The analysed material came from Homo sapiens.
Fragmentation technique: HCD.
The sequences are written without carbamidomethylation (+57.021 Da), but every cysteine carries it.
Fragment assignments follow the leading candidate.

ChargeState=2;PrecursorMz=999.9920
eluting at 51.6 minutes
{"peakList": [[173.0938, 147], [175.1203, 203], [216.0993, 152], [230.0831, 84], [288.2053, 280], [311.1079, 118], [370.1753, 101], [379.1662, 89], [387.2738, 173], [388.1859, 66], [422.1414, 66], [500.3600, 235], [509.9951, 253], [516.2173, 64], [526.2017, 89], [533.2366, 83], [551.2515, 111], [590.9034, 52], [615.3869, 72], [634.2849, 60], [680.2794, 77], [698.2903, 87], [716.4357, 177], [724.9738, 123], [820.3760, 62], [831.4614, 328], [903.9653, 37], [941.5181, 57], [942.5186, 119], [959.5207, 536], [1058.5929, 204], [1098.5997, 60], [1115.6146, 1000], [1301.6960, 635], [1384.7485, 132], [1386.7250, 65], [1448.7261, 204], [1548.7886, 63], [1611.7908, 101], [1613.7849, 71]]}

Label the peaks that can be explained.
y1 = 175.1203 | y2 = 288.2053 | y3 = 387.2738 | y4 = 500.3600 | y5 = 615.3869 | y6 = 716.4357 | y7 = 831.4614 | y8 = 959.5207 | y9 = 1058.5929 | y10 = 1115.6146 | y11 = 1301.6960 | y12 = 1448.7261 | y13 = 1611.7908 | b2 = 173.0938 | b4 = 388.1859 | b5 = 551.2515 | b6 = 698.2903 | y8-H2O = 941.5181 | b4-H2O = 370.1753 | b5-H2O = 533.2366 | b6-CH4SO = 634.2849 | b6-H2O = 680.2794 | int. SQ = 216.0993 | int. YM[+15.9949] = 311.1079 | int. SQY = 379.1662 | int. SQYM[+15.9949] = 526.2017

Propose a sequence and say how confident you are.
#1 ATSQYM[+15.9949]WGVQDTDLVLR	near certain, 99%

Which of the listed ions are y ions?
y1, y2, y3, y4, y5, y6, y7, y8, y9, y10, y11, y12 and y13.